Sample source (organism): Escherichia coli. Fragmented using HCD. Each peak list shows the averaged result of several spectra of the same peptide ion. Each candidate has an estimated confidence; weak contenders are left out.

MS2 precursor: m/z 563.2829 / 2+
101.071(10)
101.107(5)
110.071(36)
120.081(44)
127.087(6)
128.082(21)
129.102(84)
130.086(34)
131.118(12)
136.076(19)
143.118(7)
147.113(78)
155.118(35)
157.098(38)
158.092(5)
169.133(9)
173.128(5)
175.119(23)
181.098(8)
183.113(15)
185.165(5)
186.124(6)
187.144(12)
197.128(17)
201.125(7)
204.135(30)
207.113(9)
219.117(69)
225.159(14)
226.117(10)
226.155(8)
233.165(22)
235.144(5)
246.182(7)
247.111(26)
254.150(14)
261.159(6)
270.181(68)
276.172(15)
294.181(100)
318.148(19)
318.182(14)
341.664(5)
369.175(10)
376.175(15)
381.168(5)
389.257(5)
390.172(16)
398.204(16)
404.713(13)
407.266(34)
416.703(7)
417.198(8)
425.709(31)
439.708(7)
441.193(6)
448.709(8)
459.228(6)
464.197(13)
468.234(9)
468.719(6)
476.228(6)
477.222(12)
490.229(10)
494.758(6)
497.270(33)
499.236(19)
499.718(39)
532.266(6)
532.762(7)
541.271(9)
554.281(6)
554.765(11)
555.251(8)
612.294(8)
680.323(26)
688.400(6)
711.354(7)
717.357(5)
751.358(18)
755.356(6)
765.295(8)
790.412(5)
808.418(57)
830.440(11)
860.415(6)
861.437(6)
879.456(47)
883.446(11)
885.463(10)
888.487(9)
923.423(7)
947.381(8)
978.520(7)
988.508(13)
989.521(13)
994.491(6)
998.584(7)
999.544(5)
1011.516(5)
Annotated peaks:
m/z 147.113: y1 +K
m/z 204.135: y2 +G
m/z 612.294: y6
m/z 808.418: y8 +PV
m/z 404.713: y8²⁺
m/z 879.456: y9 +A
m/z 978.520: y10 +V
m/z 247.111: b2 +M[+15.9949]V
m/z 318.148: b3 +A
m/z 129.102: y1-H2O
m/z 130.086: y1-NH3
m/z 186.124: y2-H2O
m/z 790.412: y8-H2O
m/z 861.437: y9-H2O
m/z 183.113: b2-CH4SO
m/z 254.150: b3-CH4SO
m/z 219.117: a2
m/z 554.281: p-H2O²⁺
m/z 554.765: p-NH3²⁺
m/z 101.107: Imm-K
Peptide call: M[+15.9949]VAPVDGTIGK with a sodium ion in place of a proton (+21.982 Da) (unlocalised)
Confidence: confident, 99%
Not ruled out: none
Source protein: PTS system glucose-specific EIIA component (crr, P69783)
Taxon: Escherichia coli